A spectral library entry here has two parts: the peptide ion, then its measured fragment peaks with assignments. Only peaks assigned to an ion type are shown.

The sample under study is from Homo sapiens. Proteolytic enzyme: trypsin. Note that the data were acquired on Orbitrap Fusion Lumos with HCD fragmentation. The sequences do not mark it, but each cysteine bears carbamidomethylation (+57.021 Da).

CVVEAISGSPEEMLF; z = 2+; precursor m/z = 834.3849
232.111, 49% a2
260.106, 63% b2
279.170, 33% y2
356.145, 100% int PEE
359.175, 26% b3
487.184, 32% int PEEM
488.217, 32% b4
559.254, 68% b5
672.338, 42% b6
759.373, 26% b7
765.346, 21% y6
885.411, 25% b9-H2O
903.423, 74% b9
1129.516, 18% b11
Confidence: high

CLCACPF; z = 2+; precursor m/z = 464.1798
120.081, 57% imm. F
133.043, 32% a1
166.086, 8% y1
246.127, 20% a2
263.139, 100% y2
274.122, 20% b2
345.159, 4% int LCA
392.106, 18% int CAC
434.153, 41% b3
505.190, 27% b4
637.226, 5% a5
665.221, 5% b5
Confidence: fairly high